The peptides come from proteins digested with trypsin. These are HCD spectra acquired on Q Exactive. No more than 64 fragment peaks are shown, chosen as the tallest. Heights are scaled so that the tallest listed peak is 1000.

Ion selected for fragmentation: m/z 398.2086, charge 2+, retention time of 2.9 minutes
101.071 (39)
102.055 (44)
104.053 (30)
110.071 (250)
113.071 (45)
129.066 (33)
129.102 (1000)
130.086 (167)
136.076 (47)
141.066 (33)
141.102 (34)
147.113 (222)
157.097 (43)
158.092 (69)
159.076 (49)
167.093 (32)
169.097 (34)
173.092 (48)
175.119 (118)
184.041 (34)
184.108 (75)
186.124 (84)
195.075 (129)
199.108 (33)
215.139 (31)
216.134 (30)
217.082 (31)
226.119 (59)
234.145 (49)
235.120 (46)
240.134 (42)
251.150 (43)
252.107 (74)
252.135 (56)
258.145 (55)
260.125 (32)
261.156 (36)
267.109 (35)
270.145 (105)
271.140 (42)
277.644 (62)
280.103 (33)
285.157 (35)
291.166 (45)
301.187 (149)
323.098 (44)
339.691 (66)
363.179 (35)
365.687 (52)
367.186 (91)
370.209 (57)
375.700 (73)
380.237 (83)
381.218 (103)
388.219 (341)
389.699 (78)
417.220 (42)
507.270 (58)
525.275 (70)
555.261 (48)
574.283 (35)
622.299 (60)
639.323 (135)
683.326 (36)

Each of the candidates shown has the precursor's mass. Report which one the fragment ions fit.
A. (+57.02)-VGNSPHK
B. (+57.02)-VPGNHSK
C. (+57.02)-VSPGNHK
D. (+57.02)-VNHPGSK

Result: D, (+57.02)-VNHPGSK. Compare the matched b and y ions: 4 for A, 4 for B, 3 for C and 8 for D.

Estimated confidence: highly likely
Peak identities: {"a1": 129.10, "y4": 388.22, "Imm-H": 110.07, "y1": 147.11, "y1-NH3": 130.09, "y6": 639.32, "precursor-NH3++": 389.70, "int. NH": 252.11, "y5": 525.28, "y6-NH3": 622.30, "y5-H2O": 507.27, "y4-H2O": 370.21, "y2": 234.15, "int. HP": 235.12, "y3": 291.17, "b1": 157.10, "b2": 271.14, "y2-H2O": 216.13}